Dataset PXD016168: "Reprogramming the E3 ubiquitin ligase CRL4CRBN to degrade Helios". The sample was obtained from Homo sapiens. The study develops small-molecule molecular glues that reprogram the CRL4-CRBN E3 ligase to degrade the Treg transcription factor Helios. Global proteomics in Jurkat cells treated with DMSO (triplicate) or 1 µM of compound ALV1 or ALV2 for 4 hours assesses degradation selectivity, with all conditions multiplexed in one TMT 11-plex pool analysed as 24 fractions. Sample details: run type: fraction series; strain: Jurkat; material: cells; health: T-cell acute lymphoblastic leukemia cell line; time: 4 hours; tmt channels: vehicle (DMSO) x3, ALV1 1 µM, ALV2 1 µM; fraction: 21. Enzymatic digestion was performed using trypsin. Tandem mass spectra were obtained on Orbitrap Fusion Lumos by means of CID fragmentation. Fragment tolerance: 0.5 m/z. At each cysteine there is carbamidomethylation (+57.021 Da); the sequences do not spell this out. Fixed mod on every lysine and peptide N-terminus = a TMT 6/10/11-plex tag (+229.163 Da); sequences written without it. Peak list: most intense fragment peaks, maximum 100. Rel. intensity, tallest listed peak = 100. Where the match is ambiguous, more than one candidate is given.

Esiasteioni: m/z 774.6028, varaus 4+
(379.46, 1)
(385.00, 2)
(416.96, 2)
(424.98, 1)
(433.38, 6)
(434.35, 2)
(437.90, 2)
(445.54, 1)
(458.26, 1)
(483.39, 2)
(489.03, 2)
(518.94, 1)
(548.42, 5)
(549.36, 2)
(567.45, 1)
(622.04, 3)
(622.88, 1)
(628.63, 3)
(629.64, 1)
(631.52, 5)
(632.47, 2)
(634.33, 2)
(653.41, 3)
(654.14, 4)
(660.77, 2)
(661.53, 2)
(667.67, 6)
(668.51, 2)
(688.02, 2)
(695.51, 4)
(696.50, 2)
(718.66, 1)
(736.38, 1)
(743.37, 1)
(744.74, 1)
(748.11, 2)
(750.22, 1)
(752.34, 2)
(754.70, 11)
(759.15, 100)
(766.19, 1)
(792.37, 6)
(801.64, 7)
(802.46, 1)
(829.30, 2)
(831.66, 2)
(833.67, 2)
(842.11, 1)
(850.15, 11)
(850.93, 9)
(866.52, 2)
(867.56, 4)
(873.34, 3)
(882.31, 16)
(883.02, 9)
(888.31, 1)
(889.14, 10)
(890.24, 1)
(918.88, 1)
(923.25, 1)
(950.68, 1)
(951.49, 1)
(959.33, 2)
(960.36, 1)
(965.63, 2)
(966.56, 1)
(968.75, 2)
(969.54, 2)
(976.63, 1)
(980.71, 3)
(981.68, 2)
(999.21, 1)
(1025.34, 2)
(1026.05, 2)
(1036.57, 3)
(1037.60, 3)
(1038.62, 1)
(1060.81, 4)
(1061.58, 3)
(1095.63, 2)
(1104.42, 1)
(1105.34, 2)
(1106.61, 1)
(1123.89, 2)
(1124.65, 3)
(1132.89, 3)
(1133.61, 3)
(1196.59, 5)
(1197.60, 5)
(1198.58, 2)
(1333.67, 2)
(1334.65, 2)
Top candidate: NNFTCVACHPTEDCIASGHM[+15.9949]DGK
Chance of being right: 99%
Not ruled out: none in contention
Mods: oxidation on M20 | Molecular formula: C121[13C]8H201N35[15N]2O43S4 | Calculated mass: 3094.3771 Da | Mass error: +1.6 ppm | Intensity explained: 19% | Bond coverage: 8 of 22 | Taxon: Homo sapiens
Peak identities:
- y5++, 416.96
- y2, 433.38
- y2 isotope, 434.35
- y3, 548.42
- y3 isotope, 549.36
- y4, 695.51
- y4 isotope, 696.50
- b20+++, 850.15
- b5, 866.52
- y14++, 882.31
- b7, 1036.57
- b7 isotope, 1037.60
- b8, 1196.59
- b8 isotope, 1197.60